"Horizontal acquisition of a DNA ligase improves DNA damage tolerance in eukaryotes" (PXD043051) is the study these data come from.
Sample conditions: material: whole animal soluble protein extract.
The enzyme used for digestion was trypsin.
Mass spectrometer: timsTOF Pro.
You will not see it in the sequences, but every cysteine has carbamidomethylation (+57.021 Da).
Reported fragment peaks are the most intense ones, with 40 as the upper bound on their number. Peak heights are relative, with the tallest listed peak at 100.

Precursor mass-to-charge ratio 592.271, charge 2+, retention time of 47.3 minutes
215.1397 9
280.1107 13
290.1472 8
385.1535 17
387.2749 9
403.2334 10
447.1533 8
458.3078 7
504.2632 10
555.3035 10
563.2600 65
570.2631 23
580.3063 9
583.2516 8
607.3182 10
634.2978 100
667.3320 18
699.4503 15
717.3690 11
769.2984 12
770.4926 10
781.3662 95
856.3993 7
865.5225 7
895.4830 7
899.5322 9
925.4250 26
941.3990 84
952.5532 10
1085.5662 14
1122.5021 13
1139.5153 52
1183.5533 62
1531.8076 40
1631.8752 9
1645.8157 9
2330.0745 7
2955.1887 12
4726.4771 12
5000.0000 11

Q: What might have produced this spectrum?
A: EICFACIDR (confidence 99%)

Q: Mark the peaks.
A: [(290.15, "y_2"), (403.23, "y_3"), (563.26, "y_4"), (634.30, "y_5"), (781.37, "y_6"), (941.40, "y_7"), (385.15, "b_3-H2O"), (215.14, "a_2")]